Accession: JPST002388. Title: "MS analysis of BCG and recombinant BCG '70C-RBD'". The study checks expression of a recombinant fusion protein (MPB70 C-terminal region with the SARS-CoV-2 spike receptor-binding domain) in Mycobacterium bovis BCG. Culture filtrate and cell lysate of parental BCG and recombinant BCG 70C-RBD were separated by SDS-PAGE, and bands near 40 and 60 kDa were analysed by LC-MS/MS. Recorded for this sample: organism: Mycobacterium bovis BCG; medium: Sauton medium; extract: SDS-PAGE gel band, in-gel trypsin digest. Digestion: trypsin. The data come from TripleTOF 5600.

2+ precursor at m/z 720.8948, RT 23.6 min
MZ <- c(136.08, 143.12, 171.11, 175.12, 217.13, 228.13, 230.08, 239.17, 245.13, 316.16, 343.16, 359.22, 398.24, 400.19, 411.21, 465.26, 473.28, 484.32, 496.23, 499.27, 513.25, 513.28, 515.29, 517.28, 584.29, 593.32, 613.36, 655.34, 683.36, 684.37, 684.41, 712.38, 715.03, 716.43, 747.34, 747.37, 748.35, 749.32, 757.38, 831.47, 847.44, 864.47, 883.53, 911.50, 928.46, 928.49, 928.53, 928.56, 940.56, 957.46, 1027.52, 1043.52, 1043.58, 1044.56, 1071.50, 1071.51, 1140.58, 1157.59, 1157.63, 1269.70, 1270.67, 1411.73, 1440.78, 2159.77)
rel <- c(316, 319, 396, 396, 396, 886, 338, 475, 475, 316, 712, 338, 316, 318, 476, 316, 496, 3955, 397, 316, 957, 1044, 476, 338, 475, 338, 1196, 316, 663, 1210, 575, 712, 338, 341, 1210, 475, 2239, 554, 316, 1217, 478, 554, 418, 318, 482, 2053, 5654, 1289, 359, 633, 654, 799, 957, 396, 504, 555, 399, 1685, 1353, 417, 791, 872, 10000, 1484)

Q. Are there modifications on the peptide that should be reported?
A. No, none to report.

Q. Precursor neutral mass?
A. It is 1439.775 Da, since (m/z − 1.00728) × 2 gives that value.

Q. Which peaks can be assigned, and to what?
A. 143.12 [a2], 171.11 [b2], 175.12 [y1], 343.16 [internal IND], 398.24 [b4], 484.32 [y4], 513.28 [b5], 613.36 [y5], 655.34 [internal PFAEPL], 684.41 [y6], 712.38 [precursor-NH3^2], 757.38 [b7], 831.47 [y7], 911.50 [y8-NH3], 928.53 [y8], 957.46 [b9], 1140.58 [y10-NH3], 1157.59 [y10], 1270.67 [y11], 1440.78 [precursor]

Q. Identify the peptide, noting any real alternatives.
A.
1. GLINDPFAEPLVR [firm]